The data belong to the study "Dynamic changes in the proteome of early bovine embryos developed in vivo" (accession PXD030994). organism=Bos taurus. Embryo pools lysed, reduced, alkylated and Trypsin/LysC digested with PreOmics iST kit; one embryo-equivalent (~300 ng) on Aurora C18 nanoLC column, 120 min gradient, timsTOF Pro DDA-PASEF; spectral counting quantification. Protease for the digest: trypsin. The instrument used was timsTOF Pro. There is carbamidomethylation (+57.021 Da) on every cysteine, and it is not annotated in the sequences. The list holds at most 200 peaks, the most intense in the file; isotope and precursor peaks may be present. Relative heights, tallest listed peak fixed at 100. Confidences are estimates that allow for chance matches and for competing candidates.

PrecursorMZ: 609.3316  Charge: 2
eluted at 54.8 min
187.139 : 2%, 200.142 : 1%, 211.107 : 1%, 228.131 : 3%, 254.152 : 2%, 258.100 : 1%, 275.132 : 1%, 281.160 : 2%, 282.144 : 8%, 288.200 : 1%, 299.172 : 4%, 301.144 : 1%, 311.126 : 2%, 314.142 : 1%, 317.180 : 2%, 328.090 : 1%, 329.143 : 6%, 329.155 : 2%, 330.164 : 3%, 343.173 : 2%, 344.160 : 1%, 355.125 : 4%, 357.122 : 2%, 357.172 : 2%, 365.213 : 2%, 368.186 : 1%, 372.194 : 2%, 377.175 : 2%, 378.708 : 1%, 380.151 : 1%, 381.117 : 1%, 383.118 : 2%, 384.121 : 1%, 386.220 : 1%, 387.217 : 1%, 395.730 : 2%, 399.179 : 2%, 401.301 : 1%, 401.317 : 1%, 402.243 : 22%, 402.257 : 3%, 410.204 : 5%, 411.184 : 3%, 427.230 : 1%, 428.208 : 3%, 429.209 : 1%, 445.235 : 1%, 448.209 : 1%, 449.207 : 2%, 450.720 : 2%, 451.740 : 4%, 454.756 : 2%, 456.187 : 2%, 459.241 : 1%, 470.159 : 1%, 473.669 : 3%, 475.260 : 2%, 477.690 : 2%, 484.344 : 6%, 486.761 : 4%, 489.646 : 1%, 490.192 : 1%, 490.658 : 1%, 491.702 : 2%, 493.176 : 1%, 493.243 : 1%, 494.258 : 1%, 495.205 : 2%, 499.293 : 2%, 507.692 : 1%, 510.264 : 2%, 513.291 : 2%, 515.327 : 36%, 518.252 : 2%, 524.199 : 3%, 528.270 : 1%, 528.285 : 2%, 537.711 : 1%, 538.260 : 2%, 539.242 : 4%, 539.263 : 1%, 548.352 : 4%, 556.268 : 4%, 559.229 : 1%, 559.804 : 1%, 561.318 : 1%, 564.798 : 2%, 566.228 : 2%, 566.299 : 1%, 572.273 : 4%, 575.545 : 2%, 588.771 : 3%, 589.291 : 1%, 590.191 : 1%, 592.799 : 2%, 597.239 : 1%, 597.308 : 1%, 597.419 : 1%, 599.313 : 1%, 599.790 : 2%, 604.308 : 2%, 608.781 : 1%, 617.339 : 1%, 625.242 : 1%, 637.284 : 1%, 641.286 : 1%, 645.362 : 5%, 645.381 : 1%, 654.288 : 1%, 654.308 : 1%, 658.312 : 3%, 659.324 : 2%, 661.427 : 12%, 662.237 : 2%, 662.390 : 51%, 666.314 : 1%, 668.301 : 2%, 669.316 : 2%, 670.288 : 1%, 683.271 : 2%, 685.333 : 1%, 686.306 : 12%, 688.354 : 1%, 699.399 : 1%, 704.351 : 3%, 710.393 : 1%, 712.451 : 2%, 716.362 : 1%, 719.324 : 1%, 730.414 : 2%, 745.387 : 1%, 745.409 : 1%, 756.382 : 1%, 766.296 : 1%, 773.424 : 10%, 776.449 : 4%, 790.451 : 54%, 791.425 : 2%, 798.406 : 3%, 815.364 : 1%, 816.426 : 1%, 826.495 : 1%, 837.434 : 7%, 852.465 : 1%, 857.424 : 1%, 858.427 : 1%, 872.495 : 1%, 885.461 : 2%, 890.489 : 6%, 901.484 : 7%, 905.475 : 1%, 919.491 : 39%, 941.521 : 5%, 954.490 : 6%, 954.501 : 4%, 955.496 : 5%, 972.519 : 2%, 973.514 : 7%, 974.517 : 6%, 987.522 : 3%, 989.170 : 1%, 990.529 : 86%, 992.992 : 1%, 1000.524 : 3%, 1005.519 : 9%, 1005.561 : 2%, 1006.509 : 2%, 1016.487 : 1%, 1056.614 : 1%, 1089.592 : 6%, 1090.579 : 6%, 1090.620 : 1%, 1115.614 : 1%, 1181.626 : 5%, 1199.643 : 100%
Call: QVAEQFLNIR [0.99]
PTMs: none; Elemental formula: C54H88N16O16; Intensity explained: 52%; Bonds covered: 8 of 9; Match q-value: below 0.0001; Measured neutral mass: 1216.649 Da
Marked peaks: 200.142 = a2, 211.107 = b2-NH3, 228.131 = b2, 281.160 = b3-H2O, 282.144 = b3-NH3, 288.200 = y2, 299.172 = b3, 329.143 = int. AEQ, 387.217 = y6-NH3++, 395.730 = y6++, 402.243 = y3, 410.204 = b4-H2O, 411.184 = b4-NH3, 428.208 = b4, 429.209 = b4 M+1, 451.740 = y7-NH3++, 486.761 = y8-H2O++, 515.327 = y4, 528.270 = a5, 538.260 = b5-H2O, 539.242 = b5-NH3, 539.263 = b5-H2O M+1, 556.268 = b5, 645.362 = y5-NH3, 662.390 = y5, 685.333 = b6-H2O, 686.306 = b6-NH3, 773.424 = y6-NH3, 790.451 = y6, 798.406 = b7-H2O, 816.426 = b7, 901.484 = y7-H2O, 919.491 = y7, 972.519 = y8-H2O, 973.514 = y8-NH3, 974.517 = y8-NH3 M+1, 990.529 = y8, 1089.592 = y9